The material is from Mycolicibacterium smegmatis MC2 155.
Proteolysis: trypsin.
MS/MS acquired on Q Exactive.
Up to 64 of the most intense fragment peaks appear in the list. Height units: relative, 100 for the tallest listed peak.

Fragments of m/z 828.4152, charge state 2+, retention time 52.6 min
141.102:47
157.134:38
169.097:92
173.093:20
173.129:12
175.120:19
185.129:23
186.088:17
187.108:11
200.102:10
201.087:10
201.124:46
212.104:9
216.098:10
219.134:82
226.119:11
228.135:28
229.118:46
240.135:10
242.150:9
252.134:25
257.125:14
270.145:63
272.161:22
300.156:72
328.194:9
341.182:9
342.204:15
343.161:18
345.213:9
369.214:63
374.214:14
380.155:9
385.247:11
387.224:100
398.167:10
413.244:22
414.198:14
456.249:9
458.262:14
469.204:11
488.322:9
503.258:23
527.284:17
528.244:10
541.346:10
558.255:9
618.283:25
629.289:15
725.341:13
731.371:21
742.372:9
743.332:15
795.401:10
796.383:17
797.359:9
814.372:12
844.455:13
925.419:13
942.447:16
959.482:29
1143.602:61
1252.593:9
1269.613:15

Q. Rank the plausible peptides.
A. LDVQANTAEAANAPATV (confidence 99%)

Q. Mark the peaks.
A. 201.12 (a2); 219.13 (y2); 229.12 (b2); 240.14 (int(APA)); 252.13 (int(PAT-H2O)); 257.13 (int(AAN)); 270.15 (int(PAT)); 272.16 (y3-H2O); 341.18 (int(APAT)); 343.16 (int(DVQ)); 369.21 (y4-H2O); 387.22 (y4); 414.20 (int(DVQA)); 456.25 (b4); 458.26 (y5); 527.28 (b5); 725.34 (b7-NH3); 742.37 (b7); 795.40 (b8-H2O); 796.38 (b8-NH3); 925.42 (b9-NH3); 942.45 (b9); 1252.59 (b13-NH3); 1269.61 (b13)